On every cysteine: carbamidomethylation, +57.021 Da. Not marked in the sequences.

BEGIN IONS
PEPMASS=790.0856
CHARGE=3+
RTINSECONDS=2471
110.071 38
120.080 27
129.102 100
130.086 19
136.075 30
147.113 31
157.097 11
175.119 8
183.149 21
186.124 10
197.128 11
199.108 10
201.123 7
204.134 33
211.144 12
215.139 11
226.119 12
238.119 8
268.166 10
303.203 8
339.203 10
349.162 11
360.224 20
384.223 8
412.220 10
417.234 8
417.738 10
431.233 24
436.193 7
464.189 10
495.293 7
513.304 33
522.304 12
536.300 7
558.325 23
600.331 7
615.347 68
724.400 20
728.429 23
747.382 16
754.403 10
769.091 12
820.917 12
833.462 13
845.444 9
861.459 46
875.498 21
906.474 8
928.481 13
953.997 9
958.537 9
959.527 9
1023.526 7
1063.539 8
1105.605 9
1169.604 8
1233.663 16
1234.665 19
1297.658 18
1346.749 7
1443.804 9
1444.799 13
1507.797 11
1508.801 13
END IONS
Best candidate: VGLKDPNHPIGAFM(ox)FLGPTGVGK (confidence 0.99)
Modified residues: oxidation on M14; Mass error: -2.5 ppm; Explained intensity: 82%; Bond coverage: 14 of 22; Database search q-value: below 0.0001; Neutral mass: 2367.235 Da; Order not shown by the fragments: V1-G2, L3-D5, P6-N7, P9-I10, G11-A12, F13-M14, P18-T19
Identified fragments: 147.113 = y1, 204.134 = y2, 303.203 = y3, 360.224 = y4, 558.325 = y6, 615.347 = y7, 728.429 = y8, 875.498 = y9, 1169.604 = y11, 1297.658 = y13, 1507.797 = y15, 754.403 = y15²⁺, 928.481 = y18²⁺, 157.097 = b2, 513.304 = b5, 724.400 = b7, 861.459 = b8, 431.233 = b8²⁺, 536.300 = b10²⁺, 600.331 = b12²⁺, 747.382 = b14²⁺, 820.917 = b15²⁺, 130.086 = y1-NH3, 186.124 = y2-H2O, 958.537 = y10-CH4SO, 1105.605 = y11-CH4SO, 1233.663 = y13-CH4SO, 1346.749 = y14-CH4SO, 1443.804 = y15-CH4SO, 495.293 = b5-H2O, 129.102 = a2, 833.462 = a8, 183.149 = int PI-CO, 199.108 = int PT, 211.144 = int PI, 268.166 = int PIG, 339.203 = int PIGA, 349.162 = int PNH, 412.220 = int PTGVG, 464.189 = int DPNH, 110.071 = imm(H), 120.080 = imm(F), 1234.665 = y13-CH4SO isotope, 1444.799 = y15-CH4SO isotope, 1508.801 = y15 isotope

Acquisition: organism=Prevotella intermedia ATCC 25611 = DSM 20706. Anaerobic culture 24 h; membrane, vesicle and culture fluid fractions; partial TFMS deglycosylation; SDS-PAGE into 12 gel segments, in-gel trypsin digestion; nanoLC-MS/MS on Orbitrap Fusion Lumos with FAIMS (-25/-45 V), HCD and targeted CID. Conditions of this sample: strain: ATCC 25611; medium: brain-heart infusion and tryptic soy broth with hemin, vitamin K and cysteine; time: 24 h growth. The peptides result from digestion with trypsin. Instrument: Orbitrap Fusion Lumos.